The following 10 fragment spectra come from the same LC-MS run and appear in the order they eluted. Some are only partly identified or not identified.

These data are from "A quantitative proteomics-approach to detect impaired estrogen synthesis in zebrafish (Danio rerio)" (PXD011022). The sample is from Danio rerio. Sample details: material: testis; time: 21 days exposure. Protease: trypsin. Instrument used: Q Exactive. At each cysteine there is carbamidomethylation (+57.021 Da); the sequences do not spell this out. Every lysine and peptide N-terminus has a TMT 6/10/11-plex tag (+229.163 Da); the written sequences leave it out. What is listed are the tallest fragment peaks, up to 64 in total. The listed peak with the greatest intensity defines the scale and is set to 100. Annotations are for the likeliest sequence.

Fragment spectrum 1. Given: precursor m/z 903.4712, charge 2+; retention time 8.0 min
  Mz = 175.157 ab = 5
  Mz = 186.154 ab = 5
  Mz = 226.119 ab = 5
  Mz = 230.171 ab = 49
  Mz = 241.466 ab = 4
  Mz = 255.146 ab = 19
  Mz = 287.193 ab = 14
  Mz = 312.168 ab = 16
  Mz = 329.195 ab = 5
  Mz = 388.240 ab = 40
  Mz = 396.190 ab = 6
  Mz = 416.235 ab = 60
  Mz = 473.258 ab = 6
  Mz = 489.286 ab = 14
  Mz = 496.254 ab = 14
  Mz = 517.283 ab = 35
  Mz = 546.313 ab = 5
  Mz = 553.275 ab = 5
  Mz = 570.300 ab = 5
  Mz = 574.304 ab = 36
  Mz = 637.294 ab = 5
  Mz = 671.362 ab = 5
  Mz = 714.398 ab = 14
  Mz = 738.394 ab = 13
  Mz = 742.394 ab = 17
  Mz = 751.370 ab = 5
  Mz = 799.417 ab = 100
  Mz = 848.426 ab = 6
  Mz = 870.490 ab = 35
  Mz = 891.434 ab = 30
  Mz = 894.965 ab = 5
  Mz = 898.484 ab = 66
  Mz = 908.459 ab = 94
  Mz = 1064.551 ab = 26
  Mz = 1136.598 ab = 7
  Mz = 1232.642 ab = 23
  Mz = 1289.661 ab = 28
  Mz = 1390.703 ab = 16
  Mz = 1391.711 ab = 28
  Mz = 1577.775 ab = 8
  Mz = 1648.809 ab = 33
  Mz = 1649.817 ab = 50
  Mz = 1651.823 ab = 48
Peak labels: 329.195 [y_3], 570.300 [y_6], 738.394 [y_8], 908.459 [y_10], 1064.551 [y_12], 1232.642 [y_14], 1289.661 [y_15], 287.193 [b_1], 416.235 [b_2], 517.283 [b_3], 574.304 [b_4], 671.362 [b_5], 742.394 [b_6], 799.417 [b_7], 898.484 [b_8], 255.146 [y_2-NH3], 312.168 [y_3-NH3], 496.254 [y_5-NH3], 553.275 [y_6-NH3], 891.434 [y_10-NH3], 751.370 [y_17-H2O 2+], 388.240 [a_2], 489.286 [a_3], 546.313 [a_4], 714.398 [a_6], 870.490 [a_8], 894.965 [prec-NH3 2+], 226.119 [GPA internal], 396.190 [P(ox)GPAG internal], 230.171 [intact tag]
Best candidate: GETGPAGVP(ox)GPAGPSGPR
Chance of being right: 0.70
Precursor neutral mass: 1804.928 Da

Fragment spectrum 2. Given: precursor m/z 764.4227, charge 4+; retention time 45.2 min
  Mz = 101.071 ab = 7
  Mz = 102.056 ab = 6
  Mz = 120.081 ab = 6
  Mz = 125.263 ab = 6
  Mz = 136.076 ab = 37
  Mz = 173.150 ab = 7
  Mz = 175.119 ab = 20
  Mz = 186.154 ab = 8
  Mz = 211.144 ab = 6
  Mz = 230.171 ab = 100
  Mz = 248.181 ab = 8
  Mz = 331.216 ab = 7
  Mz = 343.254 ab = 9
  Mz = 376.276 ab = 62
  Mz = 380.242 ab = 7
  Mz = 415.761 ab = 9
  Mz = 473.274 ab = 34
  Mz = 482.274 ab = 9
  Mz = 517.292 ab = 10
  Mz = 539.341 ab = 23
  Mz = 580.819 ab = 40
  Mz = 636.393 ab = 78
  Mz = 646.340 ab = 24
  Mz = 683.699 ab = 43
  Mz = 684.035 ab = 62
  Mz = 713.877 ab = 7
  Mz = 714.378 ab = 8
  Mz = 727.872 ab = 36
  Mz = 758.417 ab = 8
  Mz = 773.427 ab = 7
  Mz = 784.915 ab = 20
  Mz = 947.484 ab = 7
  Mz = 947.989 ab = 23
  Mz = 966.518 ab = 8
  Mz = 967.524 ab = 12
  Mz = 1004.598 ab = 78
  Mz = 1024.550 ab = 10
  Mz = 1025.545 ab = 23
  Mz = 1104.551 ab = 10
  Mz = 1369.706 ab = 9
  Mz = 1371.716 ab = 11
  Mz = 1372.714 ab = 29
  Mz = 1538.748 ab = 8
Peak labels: 376.276 [y_1], 539.341 [y_2], 636.393 [y_3], 1004.598 [y_7], 415.761 [b_4 2+], 473.274 [b_5 2+], 580.819 [b_7 2+], 646.340 [b_8 2+], 727.872 [b_9 2+], 967.524 [b_13 2+], 683.699 [b_14 3+], 211.144 [PL internal], 482.274 [IRPD internal], 101.071 [imm Q], 102.056 [imm E], 136.076 [imm Y], 230.171 [intact tag], 684.035 [b_14 3+ isotope]
Best candidate: KGGEDSQMYIIRPDPLGTPYK as its M+2 isotope
Chance of being right: 0.99
Molecular formula: C129[13C]12H225N30[15N]3O39S
Calculated monoisotopic mass: 3051.6672 Da
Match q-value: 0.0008
Precursor neutral mass: 3053.662 Da (M+2 peak)

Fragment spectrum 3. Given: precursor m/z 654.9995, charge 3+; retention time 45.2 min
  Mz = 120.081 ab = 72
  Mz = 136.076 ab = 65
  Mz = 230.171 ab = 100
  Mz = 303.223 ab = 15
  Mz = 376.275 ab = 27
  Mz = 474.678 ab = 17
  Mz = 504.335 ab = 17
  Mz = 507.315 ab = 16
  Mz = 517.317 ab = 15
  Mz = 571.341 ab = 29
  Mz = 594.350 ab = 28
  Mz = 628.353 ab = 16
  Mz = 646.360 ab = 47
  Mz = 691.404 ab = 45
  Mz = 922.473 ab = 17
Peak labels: 376.275 [y_1], 507.315 [y_2], 594.350 [y_3], 691.404 [y_4], 517.317 [b_3], 646.360 [b_4], 922.473 [b_6], 628.353 [b_4-H2O], 303.223 [a_1], 120.081 [imm F], 136.076 [imm Y], 230.171 [intact tag]
Best candidate: TVSEFEYDAPSMK as its M+1 isotope
Chance of being right: 0.99
Molecular formula: C82[13C]8H138N16[15N]2O28S
Calculated monoisotopic mass: 1960.9858 Da
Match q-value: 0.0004
Precursor neutral mass: 1961.977 Da (M+1 peak)

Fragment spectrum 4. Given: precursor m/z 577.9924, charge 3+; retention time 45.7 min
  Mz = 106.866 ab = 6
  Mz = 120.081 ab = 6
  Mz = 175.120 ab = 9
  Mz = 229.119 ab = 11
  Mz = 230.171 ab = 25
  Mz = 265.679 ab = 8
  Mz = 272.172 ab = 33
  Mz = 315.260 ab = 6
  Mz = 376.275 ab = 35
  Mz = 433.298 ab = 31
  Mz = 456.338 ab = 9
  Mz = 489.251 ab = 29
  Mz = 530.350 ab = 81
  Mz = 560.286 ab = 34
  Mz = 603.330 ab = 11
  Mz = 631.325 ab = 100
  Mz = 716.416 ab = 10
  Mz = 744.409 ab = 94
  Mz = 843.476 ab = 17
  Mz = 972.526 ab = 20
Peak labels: 376.275 [y_1], 433.298 [y_2], 530.350 [y_3], 265.679 [y_3 2+], 489.251 [b_3], 560.286 [b_4], 631.325 [b_5], 744.409 [b_6], 843.476 [b_7], 972.526 [b_8], 603.330 [a_5], 716.416 [a_6], 229.119 [VE internal], 230.171 [intact tag]
Best candidate: SGDAAIVEMVPGK
Chance of being right: 0.65
Close rivals: SGDAAIVDMIPGK [0.30]
Another sequence also explains some of the peaks.
Precursor neutral mass: 1730.955 Da

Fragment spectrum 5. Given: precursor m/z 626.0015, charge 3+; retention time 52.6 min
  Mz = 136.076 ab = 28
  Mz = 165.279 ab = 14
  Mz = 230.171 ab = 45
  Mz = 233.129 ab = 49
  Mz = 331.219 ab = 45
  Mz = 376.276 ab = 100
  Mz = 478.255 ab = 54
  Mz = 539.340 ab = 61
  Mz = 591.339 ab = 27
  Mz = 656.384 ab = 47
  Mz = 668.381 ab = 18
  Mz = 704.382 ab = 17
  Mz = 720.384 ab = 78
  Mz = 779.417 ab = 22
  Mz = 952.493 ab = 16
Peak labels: 376.276 [y_1], 539.340 [y_2], 668.381 [y_3], 331.219 [b_1], 478.255 [b_2], 591.339 [b_3], 720.384 [b_4], 779.417 [y_4-NH3], 656.384 [b_4-CH4SO], 136.076 [imm Y], 230.171 [intact tag]
Best candidate: TM(ox)LEPYVQEYK as its M+1 isotope
Chance of being right: 0.99
Molecular formula: C80[13C]8H137N15[15N]2O25S
Calculated monoisotopic mass: 1873.9901 Da
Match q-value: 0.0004
Precursor neutral mass: 1874.983 Da (M+1 peak)

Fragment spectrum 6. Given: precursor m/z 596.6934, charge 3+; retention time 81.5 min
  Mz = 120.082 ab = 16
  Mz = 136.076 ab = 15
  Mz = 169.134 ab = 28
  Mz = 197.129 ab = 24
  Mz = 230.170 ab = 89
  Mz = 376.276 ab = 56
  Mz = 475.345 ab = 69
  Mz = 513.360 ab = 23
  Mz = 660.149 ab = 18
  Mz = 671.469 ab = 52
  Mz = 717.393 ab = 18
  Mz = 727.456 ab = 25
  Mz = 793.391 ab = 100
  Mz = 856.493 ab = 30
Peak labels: 376.276 [y_1], 475.345 [y_2], 671.469 [y_4], 793.391 [b_5], 169.134 [PV-CO internal], 197.129 [PV internal], 120.082 [imm F], 230.170 [intact tag]
Best candidate: EETFGPLIPVVK as its M+1 isotope
Chance of being right: 0.90
Molecular formula: C79[13C]8H141N15[15N]2O22
Calculated monoisotopic mass: 1786.0646 Da
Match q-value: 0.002
Precursor neutral mass: 1787.058 Da (M+1 peak)

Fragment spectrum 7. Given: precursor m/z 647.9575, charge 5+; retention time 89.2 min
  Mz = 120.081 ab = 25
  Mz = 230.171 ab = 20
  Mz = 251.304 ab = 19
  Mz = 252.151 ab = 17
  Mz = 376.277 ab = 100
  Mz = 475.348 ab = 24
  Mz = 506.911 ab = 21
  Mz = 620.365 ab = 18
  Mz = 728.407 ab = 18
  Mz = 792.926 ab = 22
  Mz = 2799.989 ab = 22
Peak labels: 376.277 [y_1], 475.348 [y_2], 620.365 [b_8 2+], 728.407 [b_10 2+], 792.926 [b_11 2+], 120.081 [imm F], 230.171 [intact tag]
Best candidate: QKPAPGAMSEEAMLQISAGFQQVK as its M+2 isotope
Chance of being right: 0.60
Precursor neutral mass: 3234.751 Da (M+2 peak)

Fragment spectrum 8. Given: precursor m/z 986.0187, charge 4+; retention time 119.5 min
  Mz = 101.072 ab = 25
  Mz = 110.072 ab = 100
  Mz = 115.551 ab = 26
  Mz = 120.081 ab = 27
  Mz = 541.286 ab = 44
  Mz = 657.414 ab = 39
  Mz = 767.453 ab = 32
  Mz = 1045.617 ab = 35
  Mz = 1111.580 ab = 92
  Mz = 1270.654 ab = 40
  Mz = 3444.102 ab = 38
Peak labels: 541.286 [y_4], 767.453 [y_6], 1111.580 [y_9], 657.414 [b_4], 1045.617 [b_8], 1270.654 [b_21-H2O 2+], 101.072 [imm Q], 110.072 [imm H], 120.081 [imm F]
Best candidate: LSNLTSSLSDQIISHLFSQQELSANTELIQTHR as its M+1 isotope
Chance of being right: 0.55
Precursor neutral mass: 3940.046 Da (M+1 peak)

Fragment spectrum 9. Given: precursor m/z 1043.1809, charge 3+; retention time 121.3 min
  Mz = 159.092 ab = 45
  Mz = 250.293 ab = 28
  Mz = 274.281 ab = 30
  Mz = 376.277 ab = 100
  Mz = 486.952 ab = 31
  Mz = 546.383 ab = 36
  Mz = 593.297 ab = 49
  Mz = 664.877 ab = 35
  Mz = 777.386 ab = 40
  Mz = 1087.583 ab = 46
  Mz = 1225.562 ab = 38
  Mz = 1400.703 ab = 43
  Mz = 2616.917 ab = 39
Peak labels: 376.277 [y_1], 546.383 [y_3], 1087.583 [y_8], 1400.703 [y_11], 593.297 [b_3], 777.386 [b_5], 1225.562 [b_8], 159.092 [imm W]
Best candidate: MTMPSWFDLMGLSPESPEDEAGIK as its M+1 isotope
Chance of being right: 0.90
Molecular formula: C133[13C]8H218N28[15N]2O43S3
Calculated monoisotopic mass: 3125.5165 Da
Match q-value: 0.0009
Precursor neutral mass: 3126.521 Da (M+1 peak)

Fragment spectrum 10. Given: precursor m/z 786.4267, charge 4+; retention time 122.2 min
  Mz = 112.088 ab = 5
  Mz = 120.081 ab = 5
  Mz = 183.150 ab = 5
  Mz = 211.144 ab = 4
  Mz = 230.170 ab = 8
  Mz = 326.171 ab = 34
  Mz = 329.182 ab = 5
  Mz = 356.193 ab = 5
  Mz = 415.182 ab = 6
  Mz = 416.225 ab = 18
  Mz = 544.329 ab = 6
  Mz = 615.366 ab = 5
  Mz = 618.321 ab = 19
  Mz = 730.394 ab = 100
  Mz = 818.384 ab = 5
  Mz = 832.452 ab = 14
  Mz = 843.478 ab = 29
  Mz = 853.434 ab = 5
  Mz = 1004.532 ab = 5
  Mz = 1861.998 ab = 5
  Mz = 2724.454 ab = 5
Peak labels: 416.225 [y_4], 618.321 [y_6], 832.452 [y_8], 1004.532 [y_10], 544.329 [b_4], 615.366 [b_5], 730.394 [b_6], 843.478 [b_7], 183.150 [IP-CO internal], 211.144 [IP internal], 326.171 [DIP internal], 329.182 [LSQ internal], 415.182 [DIGE internal], 112.088 [imm R-NH3], 230.170 [intact tag]
Best candidate: VGSAADIPLDIGELDLSQLTATLTTPSGR as its M+2 isotope
Chance of being right: 0.90
Molecular formula: C133[13C]4H231N34[15N]O48
Calculated monoisotopic mass: 3139.6815 Da
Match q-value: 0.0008
Precursor neutral mass: 3141.678 Da (M+2 peak)